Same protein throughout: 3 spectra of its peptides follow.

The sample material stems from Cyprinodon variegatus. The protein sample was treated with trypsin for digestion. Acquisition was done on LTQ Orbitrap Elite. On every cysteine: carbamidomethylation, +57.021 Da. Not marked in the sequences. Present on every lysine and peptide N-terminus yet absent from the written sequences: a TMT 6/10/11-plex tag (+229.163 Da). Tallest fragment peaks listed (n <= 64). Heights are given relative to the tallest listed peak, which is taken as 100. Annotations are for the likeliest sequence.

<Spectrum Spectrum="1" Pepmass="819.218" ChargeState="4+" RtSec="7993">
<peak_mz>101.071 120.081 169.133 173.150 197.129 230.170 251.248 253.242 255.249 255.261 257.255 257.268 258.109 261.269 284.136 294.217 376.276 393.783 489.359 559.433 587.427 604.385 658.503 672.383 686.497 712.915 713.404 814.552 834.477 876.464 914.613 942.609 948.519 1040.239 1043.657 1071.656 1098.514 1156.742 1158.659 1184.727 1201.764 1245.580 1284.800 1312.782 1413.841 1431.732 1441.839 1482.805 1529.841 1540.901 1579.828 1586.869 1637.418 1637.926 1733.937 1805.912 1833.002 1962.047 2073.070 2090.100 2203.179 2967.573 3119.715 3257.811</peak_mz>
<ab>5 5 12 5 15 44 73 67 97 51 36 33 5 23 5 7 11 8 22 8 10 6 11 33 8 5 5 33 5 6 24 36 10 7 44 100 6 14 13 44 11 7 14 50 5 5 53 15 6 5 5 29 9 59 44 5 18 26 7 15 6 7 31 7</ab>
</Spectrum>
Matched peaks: 376.276 -> y1, 489.359 -> y2, 604.385 -> y3, 834.477 -> y5, 948.519 -> y6, 1158.659 -> y8, 1529.841 -> y12, 1586.869 -> y13, 1733.937 -> y14, 1833.002 -> y15, 1962.047 -> y16, 2090.100 -> y17, 2203.179 -> y18, 587.427 -> b1, 294.217 -> b1 2+, 686.497 -> b2, 814.552 -> b3, 942.609 -> b4, 1071.656 -> b5, 1184.727 -> b6, 1312.782 -> b7, 1441.839 -> b8, 1540.901 -> b9, 2073.070 -> y17-NH3, 712.915 -> b8-NH3 2+, 559.433 -> a1, 658.503 -> a2, 914.613 -> a4, 1043.657 -> a5, 1156.742 -> a6, 1284.800 -> a7, 1413.841 -> a8, 1637.418 -> precursor 2+, 258.109 -> int. QE, 101.071 -> imm. Q, 120.081 -> imm. F, 230.170 -> tag ion
Best candidate: KVQQELQEVFGASGRPINTEDLK (0.99)

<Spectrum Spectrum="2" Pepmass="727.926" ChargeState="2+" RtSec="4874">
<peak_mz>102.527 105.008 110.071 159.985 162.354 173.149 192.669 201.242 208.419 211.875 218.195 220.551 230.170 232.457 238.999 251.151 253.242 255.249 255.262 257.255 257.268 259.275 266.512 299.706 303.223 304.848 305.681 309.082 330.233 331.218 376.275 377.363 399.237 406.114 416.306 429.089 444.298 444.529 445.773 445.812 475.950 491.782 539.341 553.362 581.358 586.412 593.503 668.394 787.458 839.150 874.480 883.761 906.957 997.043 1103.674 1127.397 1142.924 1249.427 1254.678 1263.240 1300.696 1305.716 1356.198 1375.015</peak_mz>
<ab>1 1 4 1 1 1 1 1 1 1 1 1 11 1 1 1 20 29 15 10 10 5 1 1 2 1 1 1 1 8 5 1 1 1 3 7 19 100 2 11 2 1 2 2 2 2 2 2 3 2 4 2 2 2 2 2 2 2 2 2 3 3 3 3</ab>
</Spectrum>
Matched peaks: 376.275 -> y1, 539.341 -> y2, 787.458 -> y4, 874.480 -> y5, 331.218 -> b1, 444.298 -> b2, 581.358 -> b3, 668.394 -> b4, 303.223 -> a1, 416.306 -> a2, 553.362 -> a3, 110.071 -> imm. H, 230.170 -> tag ion
Best candidate: TLHSFTYK (0.99)

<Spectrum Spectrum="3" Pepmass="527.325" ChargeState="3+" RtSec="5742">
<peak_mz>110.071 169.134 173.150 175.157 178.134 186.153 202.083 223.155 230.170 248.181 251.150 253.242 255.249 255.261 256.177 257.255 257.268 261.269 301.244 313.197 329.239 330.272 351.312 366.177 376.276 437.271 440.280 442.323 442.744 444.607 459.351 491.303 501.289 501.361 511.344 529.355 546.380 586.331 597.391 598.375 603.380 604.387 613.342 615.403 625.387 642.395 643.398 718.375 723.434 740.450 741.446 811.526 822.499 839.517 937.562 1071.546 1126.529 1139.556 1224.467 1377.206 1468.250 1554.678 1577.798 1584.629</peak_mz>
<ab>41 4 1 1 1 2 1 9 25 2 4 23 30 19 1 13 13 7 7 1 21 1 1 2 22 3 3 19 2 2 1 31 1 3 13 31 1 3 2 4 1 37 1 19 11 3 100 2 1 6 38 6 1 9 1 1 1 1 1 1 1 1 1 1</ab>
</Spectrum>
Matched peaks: 376.276 -> y1, 491.303 -> y2, 604.387 -> y3, 741.446 -> y4, 937.562 -> y6, 329.239 -> b1, 442.323 -> b2, 529.355 -> b3, 643.398 -> b4, 740.450 -> b5, 839.517 -> b6, 723.434 -> y4-H2O, 511.344 -> b3-H2O, 625.387 -> b4-H2O, 822.499 -> b6-NH3, 301.244 -> a1, 501.361 -> a3, 615.403 -> a4, 811.526 -> a6, 202.083 -> int. SN, 223.155 -> int. HL-CO, 251.150 -> int. HL, 366.177 -> int. HLD, 110.071 -> imm. H, 230.170 -> tag ion
Best candidate: VLSNPVHLDK (0.99)

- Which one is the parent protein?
  Cytochrome P450 4V2 (A0A3Q2E6G6).

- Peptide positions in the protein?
  VLSNPVHLDK (104-113), TLHSFTYK (253-260), KVQQELQEVFGASGRPINTEDLK (343-365).

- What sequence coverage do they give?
  The covered part amounts to 41 of 514 residues (8%).